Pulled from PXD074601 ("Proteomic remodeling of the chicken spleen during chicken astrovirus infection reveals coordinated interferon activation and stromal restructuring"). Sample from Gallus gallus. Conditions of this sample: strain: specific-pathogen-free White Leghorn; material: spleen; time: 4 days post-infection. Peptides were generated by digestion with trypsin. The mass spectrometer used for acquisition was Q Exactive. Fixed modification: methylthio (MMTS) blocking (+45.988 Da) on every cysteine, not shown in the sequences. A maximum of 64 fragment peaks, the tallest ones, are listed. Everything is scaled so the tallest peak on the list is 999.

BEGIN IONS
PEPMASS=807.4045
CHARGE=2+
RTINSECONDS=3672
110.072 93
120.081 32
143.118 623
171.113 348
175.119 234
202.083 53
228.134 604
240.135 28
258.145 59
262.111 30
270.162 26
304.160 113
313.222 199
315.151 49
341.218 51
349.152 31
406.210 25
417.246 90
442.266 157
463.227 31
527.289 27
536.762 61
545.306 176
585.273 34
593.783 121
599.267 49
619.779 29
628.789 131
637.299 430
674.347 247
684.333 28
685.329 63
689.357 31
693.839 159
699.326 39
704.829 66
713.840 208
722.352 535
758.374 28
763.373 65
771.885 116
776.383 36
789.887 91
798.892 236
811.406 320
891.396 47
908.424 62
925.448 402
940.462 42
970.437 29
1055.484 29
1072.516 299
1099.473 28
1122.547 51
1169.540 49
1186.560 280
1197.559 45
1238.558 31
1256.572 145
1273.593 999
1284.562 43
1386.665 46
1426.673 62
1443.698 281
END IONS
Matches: {"AVGISNFNHEQIER": 0.99}
Elemental formula: C69H108N22O23
Calculated mass: 1612.7958 Da
Share of listed intensity explained: 90%
Cleavages seen: 13 of 13
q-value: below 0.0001
Identified fragments:
  110.072 imm H
  120.081 imm F
  143.118 a2
  171.113 b2
  175.119 y1
  202.083 internal SN
  228.134 b3
  240.135 internal GIS-18
  258.145 internal GIS
  304.160 y2
  313.222 a4
  341.218 b4
  349.152 internal SNF
  417.246 y3
  463.227 y7^2+
  527.289 y4-18
  536.762 y8^2+
  545.306 y4
  585.273 y9-17^2+
  593.783 y9^2+
  628.789 y10-17^2+
  637.299 y10^2+
  674.347 y5
  685.329 y11-17^2+
  689.357 b7
  693.839 y11^2+
  713.840 y12-17^2+
  722.352 y12^2+
  763.373 y13-17^2+
  771.885 y13^2+
  798.892 parent-17^2+
  811.406 y6
  908.424 y7-17
  925.448 y7
  940.462 b9
  1055.484 y8-17
  1072.516 y8
  1169.540 y9-17
  1186.560 y9
  1197.559 b11
  1256.572 y10-17
  1273.593 y10
  1386.665 y11
  1426.673 y12-17
  1443.698 y12